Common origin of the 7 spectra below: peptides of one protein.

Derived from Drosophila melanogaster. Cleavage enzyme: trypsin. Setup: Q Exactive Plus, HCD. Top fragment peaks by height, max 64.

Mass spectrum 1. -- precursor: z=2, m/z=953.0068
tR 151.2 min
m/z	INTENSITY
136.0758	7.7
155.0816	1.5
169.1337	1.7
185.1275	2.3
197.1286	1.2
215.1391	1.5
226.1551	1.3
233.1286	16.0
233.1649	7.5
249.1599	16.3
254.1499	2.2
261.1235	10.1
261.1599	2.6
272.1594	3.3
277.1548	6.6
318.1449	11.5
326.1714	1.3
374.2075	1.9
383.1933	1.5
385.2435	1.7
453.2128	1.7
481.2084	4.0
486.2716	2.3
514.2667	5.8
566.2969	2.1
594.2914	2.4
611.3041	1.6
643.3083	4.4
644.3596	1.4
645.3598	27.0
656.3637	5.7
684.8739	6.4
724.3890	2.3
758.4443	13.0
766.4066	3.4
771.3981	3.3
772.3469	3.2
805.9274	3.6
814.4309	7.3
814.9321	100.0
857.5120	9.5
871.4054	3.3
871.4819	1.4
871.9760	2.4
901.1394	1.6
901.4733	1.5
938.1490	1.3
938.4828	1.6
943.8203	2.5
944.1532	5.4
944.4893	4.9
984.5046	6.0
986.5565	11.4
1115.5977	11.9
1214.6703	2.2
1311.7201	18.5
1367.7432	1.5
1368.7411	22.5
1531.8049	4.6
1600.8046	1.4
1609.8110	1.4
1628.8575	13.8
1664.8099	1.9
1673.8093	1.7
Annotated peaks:
* 136.0758 = imm. Y
* 155.0816 = int GP
* 169.1337 = int PV-CO
* 185.1275 = y1
* 197.1286 = int PV
* 233.1286 = int PY-CO
* 249.1599 = a2
* 254.1499 = y2-H2O
* 261.1235 = int PY
* 272.1594 = y2
* 277.1548 = b2
* 318.1449 = int PYG
* 326.1714 = int PVE
* 374.2075 = b3
* 383.1933 = int GPVE
* 385.2435 = y3
* 514.2667 = int PYGPV
* 566.2969 = a5
* 594.2914 = b5
* 643.3083 = int PYGPVE
* 645.3598 = y5
* 656.3637 = y11^2
* 684.8739 = y12^2
* 758.4443 = y6
* 766.4066 = y13^2
* 805.9274 = y14-H2O^2
* 814.9321 = y14^2
* 857.5120 = y7
* 871.4819 = y15^2
* 871.9760 = y15^2+i
* 944.4893 = prec-NH3^2
* 986.5565 = y8
* 1115.5977 = y9
* 1214.6703 = y10
* 1311.7201 = y11
* 1368.7411 = y12
* 1531.8049 = y13
* 1628.8575 = y14
Interpretation: YIPYGPVEEVLPYLSR(+10) (high, 99%)

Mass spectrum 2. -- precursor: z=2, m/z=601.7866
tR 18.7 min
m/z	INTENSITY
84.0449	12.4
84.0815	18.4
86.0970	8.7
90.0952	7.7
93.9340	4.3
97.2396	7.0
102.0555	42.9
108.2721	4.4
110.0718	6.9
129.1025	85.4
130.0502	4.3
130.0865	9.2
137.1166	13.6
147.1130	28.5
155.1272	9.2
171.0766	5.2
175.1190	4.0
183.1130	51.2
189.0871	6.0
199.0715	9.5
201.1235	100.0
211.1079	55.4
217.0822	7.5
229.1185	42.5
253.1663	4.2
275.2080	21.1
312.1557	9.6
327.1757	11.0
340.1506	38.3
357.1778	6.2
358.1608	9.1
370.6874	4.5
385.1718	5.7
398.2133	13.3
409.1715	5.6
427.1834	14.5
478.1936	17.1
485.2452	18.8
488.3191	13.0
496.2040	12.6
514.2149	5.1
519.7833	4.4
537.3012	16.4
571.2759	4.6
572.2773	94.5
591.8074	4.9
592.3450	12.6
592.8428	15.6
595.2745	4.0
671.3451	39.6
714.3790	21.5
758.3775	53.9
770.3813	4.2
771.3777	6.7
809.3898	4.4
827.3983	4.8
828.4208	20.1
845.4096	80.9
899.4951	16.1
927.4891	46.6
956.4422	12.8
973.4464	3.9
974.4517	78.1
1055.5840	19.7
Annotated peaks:
* 84.0449 = imm. E-H2O
* 102.0555 = a1
* 137.1166 = y1-H2O
* 155.1272 = y1
* 189.0871 = int ES-CO
* 199.0715 = int ES-H2O
* 201.1235 = a2
* 211.1079 = b2-H2O
* 217.0822 = int ES
* 229.1185 = b2
* 327.1757 = y3
* 340.1506 = b3-H2O
* 358.1608 = b3
* 370.6874 = y8-H2O^2
* 398.2133 = y4
* 427.1834 = b4-H2O
* 485.2452 = y5
* 514.2149 = b5-H2O
* 572.2773 = y6
* 671.3451 = y7
* 758.3775 = y8
* 827.3983 = y9-H2O
* 845.4096 = y9
* 956.4422 = y10-H2O
* 974.4517 = y10
Interpretation: EVESSVSSAGDK(+8) (high, 99%)

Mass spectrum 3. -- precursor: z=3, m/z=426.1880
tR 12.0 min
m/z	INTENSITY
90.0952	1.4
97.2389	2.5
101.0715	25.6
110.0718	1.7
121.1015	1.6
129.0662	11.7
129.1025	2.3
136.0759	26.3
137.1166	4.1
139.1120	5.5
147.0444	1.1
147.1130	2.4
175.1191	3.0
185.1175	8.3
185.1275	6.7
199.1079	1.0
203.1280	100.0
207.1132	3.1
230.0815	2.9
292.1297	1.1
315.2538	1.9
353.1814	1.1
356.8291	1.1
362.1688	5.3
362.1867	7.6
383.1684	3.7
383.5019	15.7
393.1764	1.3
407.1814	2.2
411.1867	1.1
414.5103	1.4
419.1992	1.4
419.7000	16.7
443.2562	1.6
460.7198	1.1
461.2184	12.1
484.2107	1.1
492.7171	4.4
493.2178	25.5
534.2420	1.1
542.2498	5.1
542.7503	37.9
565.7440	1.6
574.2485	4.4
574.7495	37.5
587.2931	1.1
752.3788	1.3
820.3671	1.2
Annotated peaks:
* 101.0715 = a2
* 129.0662 = b2
* 136.0759 = imm. Y
* 185.1275 = y1
* 292.1297 = b3
* 353.1814 = y5-H2O^2
* 362.1867 = y5^2
* 383.5019 = y8^3
* 407.1814 = y9^3
* 411.1867 = y6-NH3^2
* 419.7000 = y6^2
* 461.2184 = y7-CH4SO^2
* 484.2107 = y7-H2O^2
* 493.2178 = y7^2
* 542.7503 = y8-CH4SO^2
* 565.7440 = y8-H2O^2
* 574.7495 = y8^2
Interpretation: GAYM(ox)DQER(+10)DR(+10) (high, 98%)

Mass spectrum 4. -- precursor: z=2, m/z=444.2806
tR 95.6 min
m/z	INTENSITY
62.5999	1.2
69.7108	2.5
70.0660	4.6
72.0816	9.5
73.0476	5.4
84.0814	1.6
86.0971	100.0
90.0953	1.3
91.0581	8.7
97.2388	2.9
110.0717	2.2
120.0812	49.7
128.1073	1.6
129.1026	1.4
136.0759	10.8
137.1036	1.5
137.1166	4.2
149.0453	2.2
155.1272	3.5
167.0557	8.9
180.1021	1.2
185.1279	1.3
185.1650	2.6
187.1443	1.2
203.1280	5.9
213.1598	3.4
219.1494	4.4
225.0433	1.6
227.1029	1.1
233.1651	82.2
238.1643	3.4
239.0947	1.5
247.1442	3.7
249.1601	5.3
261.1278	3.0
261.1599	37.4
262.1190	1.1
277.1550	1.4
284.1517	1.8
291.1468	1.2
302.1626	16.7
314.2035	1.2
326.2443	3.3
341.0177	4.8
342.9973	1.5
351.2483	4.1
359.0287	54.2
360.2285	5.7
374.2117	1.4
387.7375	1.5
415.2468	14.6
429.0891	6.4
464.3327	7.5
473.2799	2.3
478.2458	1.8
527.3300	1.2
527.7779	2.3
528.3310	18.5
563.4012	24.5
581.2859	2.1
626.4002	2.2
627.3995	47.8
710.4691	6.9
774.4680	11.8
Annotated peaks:
* 72.0816 = imm. V
* 86.0971 = imm. L/I
* 120.0812 = imm. F
* 137.1166 = y1-H2O
* 155.1272 = y1
* 185.1650 = int VL-CO
* 213.1598 = int VL
* 219.1494 = int FV-CO
* 233.1651 = a2
* 238.1643 = y2-CH4SO
* 247.1442 = int FV
* 261.1278 = int LM(ox)
* 261.1599 = b2
* 284.1517 = y2-H2O
* 302.1626 = y2
* 314.2035 = y5^2
* 326.2443 = int VLL
* 351.2483 = y3-CH4SO
* 360.2285 = b3
* 374.2117 = int LLM(ox)
* 387.7375 = y6^2
* 415.2468 = y3
* 464.3327 = y4-CH4SO
* 473.2799 = int VLLM(ox)
* 528.3310 = y4
* 563.4012 = y5-CH4SO
* 627.3995 = y5
* 710.4691 = y6-CH4SO
* 774.4680 = y6
Interpretation: LFVLLM(ox)K(+8) (high, 99%)

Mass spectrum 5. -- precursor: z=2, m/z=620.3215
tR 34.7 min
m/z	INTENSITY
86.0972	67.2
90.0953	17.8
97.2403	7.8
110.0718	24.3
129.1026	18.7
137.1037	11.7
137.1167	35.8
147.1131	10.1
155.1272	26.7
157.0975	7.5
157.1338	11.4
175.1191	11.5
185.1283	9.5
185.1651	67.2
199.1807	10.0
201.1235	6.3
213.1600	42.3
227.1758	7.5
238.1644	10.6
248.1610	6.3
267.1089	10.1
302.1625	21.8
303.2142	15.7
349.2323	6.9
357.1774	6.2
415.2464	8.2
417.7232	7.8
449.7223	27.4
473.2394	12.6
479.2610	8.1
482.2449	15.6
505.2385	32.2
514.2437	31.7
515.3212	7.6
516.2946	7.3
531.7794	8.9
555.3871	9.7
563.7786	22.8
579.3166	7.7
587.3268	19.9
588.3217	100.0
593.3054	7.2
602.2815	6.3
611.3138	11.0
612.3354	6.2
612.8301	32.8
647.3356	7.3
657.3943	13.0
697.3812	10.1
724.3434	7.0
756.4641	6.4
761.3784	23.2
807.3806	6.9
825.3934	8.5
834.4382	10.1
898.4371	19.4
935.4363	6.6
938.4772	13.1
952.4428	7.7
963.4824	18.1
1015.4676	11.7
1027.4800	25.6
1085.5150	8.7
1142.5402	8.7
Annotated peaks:
* 86.0972 = imm. L/I
* 110.0718 = imm. H
* 137.1167 = y1-H2O
* 155.1272 = y1
* 185.1651 = a2
* 213.1600 = b2
* 238.1644 = y2-CH4SO
* 267.1089 = int EH
* 302.1625 = y2
* 415.2464 = y3
* 417.7232 = y7-CH4SO^2
* 449.7223 = y7^2
* 479.2610 = b4
* 482.2449 = y8-CH4SO^2
* 505.2385 = y8-H2O^2
* 514.2437 = y8^2
* 516.2946 = y4
* 531.7794 = y9-CH4SO^2
* 563.7786 = y9^2
* 588.3217 = prec-CH4SO^2
* 593.3054 = b5
* 611.3138 = prec-H2O^2
* 647.3356 = y5
* 697.3812 = y6-CH4SO
* 724.3434 = b6
* 761.3784 = y6
* 807.3806 = b7-H2O
* 825.3934 = b7
* 834.4382 = y7-CH4SO
* 898.4371 = y7
* 938.4772 = b8
* 963.4824 = y8-CH4SO
* 1027.4800 = y8
* 1085.5150 = b9
Interpretation: LVEHNMTLM(ox)K(+8) (high, 99%)

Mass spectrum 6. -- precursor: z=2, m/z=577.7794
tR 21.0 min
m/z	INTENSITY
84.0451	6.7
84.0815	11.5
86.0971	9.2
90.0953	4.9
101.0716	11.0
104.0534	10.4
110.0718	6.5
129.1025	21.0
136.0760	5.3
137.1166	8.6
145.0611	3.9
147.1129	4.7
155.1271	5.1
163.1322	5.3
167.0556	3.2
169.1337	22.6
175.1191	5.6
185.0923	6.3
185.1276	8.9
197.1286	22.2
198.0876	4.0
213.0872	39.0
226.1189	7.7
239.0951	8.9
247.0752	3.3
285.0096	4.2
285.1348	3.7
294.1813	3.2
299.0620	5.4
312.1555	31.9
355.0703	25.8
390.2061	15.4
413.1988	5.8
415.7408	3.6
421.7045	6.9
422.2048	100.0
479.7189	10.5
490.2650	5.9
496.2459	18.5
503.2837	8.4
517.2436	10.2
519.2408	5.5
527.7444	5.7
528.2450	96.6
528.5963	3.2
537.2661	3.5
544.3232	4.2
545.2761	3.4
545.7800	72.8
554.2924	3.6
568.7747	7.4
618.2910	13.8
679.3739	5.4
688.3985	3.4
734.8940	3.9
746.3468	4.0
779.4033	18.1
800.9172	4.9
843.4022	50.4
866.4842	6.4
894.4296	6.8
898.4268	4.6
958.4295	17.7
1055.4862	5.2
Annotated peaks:
* 84.0451 = imm. Q-NH3
* 101.0716 = imm. Q
* 104.0534 = imm. M
* 169.1337 = a2
* 185.0923 = int PD-CO
* 185.1276 = y1
* 197.1286 = b2
* 213.0872 = int PD
* 226.1189 = int PQ
* 312.1555 = b3
* 390.2061 = y7-CH4SO^2
* 413.1988 = y7-H2O^2
* 422.2048 = y7^2
* 479.7189 = y8^2
* 496.2459 = y9-CH4SO^2
* 517.2436 = y4
* 519.2408 = y9-H2O^2
* 528.2450 = y9^2
* 537.2661 = b5
* 545.7800 = prec-CH4SO^2
* 554.2924 = y5-CH4SO
* 568.7747 = prec-H2O^2
* 618.2910 = y5
* 746.3468 = y6
* 779.4033 = y7-CH4SO
* 843.4022 = y7
* 894.4296 = y8-CH4SO
* 958.4295 = y8
* 1055.4862 = y9
Interpretation: VPDPQTGQM(ox)R(+10) (high, 99%)

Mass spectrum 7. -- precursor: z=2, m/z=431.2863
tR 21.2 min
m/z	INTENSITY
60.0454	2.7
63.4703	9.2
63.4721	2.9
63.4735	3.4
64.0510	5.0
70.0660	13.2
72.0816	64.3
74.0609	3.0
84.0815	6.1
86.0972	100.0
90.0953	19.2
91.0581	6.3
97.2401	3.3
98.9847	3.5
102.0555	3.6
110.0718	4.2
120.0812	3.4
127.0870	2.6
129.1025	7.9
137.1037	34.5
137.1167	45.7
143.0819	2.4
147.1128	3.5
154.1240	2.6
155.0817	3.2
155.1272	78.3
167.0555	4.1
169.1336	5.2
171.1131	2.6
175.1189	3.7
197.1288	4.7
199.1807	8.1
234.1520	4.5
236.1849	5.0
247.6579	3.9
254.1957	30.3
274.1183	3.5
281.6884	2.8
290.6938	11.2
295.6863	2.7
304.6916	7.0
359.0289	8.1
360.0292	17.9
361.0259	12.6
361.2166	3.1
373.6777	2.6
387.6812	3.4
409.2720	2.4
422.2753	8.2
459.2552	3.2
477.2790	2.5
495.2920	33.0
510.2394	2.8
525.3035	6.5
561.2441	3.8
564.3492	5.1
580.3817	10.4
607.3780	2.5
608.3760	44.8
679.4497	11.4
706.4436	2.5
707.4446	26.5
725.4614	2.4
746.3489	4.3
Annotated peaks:
* 72.0816 = imm. V
* 74.0609 = imm. T
* 86.0972 = imm. L/I
* 137.1167 = y1-H2O
* 155.1272 = y1
* 236.1849 = y2-H2O
* 254.1957 = y2
* 295.6863 = b5-H2O^2
* 304.6916 = b5^2
* 477.2790 = b4-H2O
* 495.2920 = b4
* 580.3817 = a5
* 608.3760 = b5
* 679.4497 = a6
* 707.4446 = b6
Interpretation: R(+10)LNTIVK(+8) (fairly high, 85%)

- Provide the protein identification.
  Proline dehydrogenase 1, mitochondrial (slgA, Q04499).

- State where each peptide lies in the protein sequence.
  LVEHNMTLMK (148-157), LFVLLMK (167-173), EVESSVSSAGDK (222-233), VPDPQTGQMR (401-410), RLNTIVK (430-436), GAYMDQERDR (512-521), YIPYGPVEEVLPYLSR (623-638).

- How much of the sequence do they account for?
  11% of the protein: 72 of 681 residues.